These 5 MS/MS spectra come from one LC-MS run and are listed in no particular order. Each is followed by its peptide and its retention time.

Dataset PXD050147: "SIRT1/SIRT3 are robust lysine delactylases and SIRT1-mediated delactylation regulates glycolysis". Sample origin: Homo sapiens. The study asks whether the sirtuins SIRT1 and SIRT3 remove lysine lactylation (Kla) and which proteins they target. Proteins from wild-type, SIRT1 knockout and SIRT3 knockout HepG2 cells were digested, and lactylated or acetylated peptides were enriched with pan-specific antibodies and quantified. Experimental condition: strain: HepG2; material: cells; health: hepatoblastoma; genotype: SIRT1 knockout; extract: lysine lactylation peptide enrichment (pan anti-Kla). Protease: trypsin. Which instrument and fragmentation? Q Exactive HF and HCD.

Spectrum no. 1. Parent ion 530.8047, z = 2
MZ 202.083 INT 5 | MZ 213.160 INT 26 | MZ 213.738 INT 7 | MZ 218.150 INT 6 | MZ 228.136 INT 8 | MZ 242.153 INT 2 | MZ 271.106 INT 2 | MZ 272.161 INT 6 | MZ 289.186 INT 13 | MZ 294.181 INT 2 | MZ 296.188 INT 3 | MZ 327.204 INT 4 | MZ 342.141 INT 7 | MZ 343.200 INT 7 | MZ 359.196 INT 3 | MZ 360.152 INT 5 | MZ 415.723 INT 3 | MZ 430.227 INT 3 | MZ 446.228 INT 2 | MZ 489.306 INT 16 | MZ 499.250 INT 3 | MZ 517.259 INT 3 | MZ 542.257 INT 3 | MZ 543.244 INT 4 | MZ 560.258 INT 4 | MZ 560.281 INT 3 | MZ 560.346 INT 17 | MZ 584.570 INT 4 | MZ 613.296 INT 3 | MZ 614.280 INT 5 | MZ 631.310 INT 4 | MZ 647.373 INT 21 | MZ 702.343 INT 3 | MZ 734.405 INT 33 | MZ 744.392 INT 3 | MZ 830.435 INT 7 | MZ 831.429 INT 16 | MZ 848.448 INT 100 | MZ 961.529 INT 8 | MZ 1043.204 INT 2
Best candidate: VINSSAK[Lactyl]AAK
Estimated confidence: fairly confident, 90%
Ion assignments: 202.08 internal NS, 213.16 b2, 218.15 y2, 228.14 internal IN, 272.16 y3-17, 289.19 y3, 327.20 b3, 343.20 internal AK[Lactyl]A, 359.20 y7-17^2, 360.15 internal NSSA, 415.72 y8-18^2, 446.23 internal SSAK[Lactyl], 489.31 y4, 560.35 y5, 647.37 y6, 734.41 y7, 830.44 y8-18, 831.43 y8-17, 848.45 y8, 961.53 y9
Recorded at 10.7 min

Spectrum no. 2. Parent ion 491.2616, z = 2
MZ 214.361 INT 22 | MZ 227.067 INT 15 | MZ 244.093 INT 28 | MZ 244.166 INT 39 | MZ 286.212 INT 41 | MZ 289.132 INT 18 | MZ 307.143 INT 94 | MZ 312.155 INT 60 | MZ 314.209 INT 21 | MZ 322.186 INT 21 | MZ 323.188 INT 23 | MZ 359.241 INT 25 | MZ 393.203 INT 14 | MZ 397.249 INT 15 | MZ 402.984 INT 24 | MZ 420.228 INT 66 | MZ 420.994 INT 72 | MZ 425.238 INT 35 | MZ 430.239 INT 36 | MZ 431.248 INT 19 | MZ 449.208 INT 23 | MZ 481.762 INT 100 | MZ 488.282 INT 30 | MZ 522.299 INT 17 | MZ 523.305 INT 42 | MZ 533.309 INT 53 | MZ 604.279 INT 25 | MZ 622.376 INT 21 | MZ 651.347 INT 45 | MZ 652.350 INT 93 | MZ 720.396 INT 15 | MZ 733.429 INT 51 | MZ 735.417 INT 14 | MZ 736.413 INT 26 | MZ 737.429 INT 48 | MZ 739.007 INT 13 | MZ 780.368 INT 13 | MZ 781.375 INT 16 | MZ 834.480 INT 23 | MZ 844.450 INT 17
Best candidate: M[Oxidation]TK[Lactyl]ILC[Carbamidomethyl]K
Estimated confidence: fairly confident, 90%
Ion assignments: 289.13 y2-18, 307.14 y2, 420.23 y3, 449.21 b3, 533.31 y4, 733.43 y5, 834.48 y6
Recorded at 21.9 min

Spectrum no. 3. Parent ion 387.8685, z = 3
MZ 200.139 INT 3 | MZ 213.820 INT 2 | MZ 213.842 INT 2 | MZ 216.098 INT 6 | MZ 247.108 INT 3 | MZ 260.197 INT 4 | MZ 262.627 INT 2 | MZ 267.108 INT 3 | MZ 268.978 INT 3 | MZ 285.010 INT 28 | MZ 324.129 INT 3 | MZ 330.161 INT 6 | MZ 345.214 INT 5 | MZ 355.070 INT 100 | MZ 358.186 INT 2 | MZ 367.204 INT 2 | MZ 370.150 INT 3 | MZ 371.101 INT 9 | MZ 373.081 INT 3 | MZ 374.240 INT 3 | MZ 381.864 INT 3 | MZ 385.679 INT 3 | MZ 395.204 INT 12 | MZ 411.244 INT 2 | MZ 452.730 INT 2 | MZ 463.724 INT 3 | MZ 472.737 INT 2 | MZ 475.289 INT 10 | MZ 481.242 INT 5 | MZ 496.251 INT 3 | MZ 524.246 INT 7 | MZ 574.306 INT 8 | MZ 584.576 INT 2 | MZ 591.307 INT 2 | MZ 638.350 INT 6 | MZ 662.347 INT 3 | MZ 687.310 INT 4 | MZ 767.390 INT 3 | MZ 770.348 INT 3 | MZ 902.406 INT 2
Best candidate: K[Lactyl]GHEYTNIK
Estimated confidence: fairly confident, 90%
Ion assignments: 260.20 y2, 262.63 b4^2, 324.13 internal GHE, 374.24 y3, 381.86 p-18^3, 385.68 b6-18^2, 395.20 b3, 452.73 y7^2, 475.29 y4, 481.24 y8^2, 496.25 a4, 524.25 b4, 638.35 y5, 687.31 b5, 767.39 y6, 770.35 b6-18, 902.41 b7
Recorded at 10.8 min

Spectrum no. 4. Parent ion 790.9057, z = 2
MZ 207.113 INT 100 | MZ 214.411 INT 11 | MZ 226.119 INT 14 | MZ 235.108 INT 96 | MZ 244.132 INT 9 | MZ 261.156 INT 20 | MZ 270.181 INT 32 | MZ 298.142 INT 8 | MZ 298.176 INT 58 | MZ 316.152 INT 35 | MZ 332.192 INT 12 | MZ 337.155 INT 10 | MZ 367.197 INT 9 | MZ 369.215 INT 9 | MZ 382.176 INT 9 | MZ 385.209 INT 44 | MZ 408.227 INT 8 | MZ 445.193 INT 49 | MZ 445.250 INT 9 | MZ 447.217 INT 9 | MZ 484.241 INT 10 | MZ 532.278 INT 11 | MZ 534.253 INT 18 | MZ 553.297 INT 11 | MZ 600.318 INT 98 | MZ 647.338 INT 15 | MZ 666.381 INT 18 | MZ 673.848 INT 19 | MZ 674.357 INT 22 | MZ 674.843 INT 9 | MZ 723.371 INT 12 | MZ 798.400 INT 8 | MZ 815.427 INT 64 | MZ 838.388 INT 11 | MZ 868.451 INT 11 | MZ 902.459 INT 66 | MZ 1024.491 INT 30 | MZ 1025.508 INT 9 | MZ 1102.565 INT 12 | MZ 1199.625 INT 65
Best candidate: SFFPK[Lactyl]SPALSDANK
Estimated confidence: fairly confident, 90%
Ion assignments: 207.11 a2, 235.11 b2, 244.13 y2-17, 261.16 y2, 270.18 internal PK[Lactyl]-28, 298.14 internal LSD-18, 298.18 internal PK[Lactyl], 316.15 internal LSD, 332.19 y3, 367.20 internal PK[Lactyl]S-18, 369.22 internal SPAL, 382.18 b3, 385.21 internal PK[Lactyl]S, 447.22 y4, 484.24 internal PALSD, 532.28 internal FPK[Lactyl]S, 534.25 y5, 553.30 internal PK[Lactyl]SPA, 600.32 y11^2, 647.34 y6, 666.38 internal PK[Lactyl]SPAL, 673.85 y12^2, 798.40 y8-17, 815.43 y8, 902.46 y9, 1102.57 y10, 1199.63 y11
Recorded at 81.3 min

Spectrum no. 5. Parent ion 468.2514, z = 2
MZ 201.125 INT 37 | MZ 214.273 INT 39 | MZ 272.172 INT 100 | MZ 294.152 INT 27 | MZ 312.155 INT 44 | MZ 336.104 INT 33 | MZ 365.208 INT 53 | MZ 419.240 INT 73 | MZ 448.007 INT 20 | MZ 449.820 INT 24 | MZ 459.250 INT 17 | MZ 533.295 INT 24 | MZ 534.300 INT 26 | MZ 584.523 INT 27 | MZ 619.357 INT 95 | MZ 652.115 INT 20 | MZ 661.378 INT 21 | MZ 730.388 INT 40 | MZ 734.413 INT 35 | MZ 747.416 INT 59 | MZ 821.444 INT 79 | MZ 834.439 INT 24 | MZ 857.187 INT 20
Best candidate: TSQK[Lactyl]FPR
Estimated confidence: fairly confident, 90%
Ion assignments: 272.17 y2, 419.24 y3, 459.25 p-18^2, 619.36 y4, 730.39 y5-17, 747.42 y5, 834.44 y6
Recorded at 18.1 min